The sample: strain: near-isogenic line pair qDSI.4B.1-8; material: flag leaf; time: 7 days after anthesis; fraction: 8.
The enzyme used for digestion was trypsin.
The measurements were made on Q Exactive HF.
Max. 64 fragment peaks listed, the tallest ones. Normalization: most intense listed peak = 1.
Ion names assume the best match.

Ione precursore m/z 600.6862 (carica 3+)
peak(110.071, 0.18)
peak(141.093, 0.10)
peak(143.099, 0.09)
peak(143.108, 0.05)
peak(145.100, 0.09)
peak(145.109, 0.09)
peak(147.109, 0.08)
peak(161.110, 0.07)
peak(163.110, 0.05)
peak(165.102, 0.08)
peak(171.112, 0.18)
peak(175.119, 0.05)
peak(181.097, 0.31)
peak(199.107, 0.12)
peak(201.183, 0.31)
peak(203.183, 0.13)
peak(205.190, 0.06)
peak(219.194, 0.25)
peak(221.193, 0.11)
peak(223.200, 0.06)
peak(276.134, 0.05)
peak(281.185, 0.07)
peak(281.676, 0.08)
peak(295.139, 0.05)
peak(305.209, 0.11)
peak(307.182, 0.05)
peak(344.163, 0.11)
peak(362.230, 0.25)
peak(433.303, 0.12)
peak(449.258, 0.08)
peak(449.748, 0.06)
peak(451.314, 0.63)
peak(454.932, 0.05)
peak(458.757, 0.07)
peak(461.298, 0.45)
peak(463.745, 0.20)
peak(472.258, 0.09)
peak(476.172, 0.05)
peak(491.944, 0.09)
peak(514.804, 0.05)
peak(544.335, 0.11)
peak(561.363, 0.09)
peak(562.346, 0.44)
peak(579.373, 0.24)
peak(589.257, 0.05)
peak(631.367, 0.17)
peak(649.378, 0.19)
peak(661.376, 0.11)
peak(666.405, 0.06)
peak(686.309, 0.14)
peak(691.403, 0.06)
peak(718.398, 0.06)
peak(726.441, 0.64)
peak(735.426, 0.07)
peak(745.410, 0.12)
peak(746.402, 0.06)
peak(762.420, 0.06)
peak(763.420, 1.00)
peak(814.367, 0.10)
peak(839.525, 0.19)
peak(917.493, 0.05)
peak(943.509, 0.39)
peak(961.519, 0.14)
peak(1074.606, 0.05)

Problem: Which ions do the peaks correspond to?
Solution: {"y1 +K(itraq8)": 451.314, "y2 +Q": 579.373, "y3 +F": 726.441, "y4 +I": 839.525, "b1 +(itraq8)-G": 362.230, "b2 +V": 461.298, "b3 +T": 562.346, "b4 +S": 649.378, "b5 +N": 763.420, "b7 +PT": 961.519, "b8 +I": 1074.606, "y2-H2O": 561.363, "y2-NH3++": 281.676, "y9-H2O++": 661.376, "b3-H2O": 544.335, "b4-H2O": 631.367, "b5-H2O": 745.410, "b7-H2O": 943.509, "a2": 433.303, "a5": 735.426, "internal PT-CO": 171.112, "internal PT-H2O": 181.097, "internal PT": 199.107, "internal FQ": 276.134, "tag ion": 305.209}

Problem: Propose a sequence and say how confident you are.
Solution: (itraq8)-GVTSNPTIFQK(itraq8) 0.99

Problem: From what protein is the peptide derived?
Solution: Transaldolase (LOC123072083, A0A9R1JWR9), residues 102 to 112 (shared; other genes: 3).

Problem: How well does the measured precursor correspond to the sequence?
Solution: The calculated m/z equals 600.6874; accordingly, the error equals -1.9 ppm.

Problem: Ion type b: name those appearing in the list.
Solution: b1, b2, b3, b4, b5, b7 and b8.